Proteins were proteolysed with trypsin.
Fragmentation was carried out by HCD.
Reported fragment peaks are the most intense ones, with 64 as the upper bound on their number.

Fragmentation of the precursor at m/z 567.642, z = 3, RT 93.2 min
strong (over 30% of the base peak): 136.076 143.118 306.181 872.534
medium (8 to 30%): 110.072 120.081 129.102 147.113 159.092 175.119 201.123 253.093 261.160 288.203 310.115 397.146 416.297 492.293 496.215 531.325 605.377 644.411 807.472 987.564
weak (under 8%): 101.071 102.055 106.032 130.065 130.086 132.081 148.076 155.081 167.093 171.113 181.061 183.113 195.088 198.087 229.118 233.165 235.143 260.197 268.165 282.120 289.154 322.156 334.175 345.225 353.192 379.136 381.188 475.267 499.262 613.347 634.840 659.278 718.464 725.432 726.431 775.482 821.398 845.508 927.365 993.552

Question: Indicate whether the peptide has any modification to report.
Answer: Yes. To be listed: carbamidomethylation on the N-terminus.

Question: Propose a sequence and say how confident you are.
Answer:
* [Carbamidomethyl]-LYVSGHDPGLIFGIR: 0.90

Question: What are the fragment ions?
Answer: 143.118 a1, 872.534 y8, 136.076 immonium Y, 306.181 a2, 110.072 immonium H, 120.081 immonium F, 397.146 int. SGHD, 492.293 y4, 175.119 y1, 253.093 int. HD, 261.160 int. IF, 605.377 y5, 310.115 int. GHD, 288.203 y2, 987.564 y9, 345.225 y3, 334.175 b2, 775.482 y7, 282.120 int. SGH, 268.165 int. PGL, 155.081 int. PG, 233.165 int. IF-CO, 195.088 int. GH, 381.188 int. VSGH, 167.093 int. GH-CO, 475.267 y4-NH3, 718.464 y6, 171.113 b1, 634.840 y12(2+)

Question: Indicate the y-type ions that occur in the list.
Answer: y1, y2, y3, y4, y5, y6, y7, y8, y9 and y12.

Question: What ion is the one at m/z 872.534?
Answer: At m/z 872.534 the ion is y8, which denotes the last 8 residues (PGLIFGIR), charge 1+.

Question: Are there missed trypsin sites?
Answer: None present.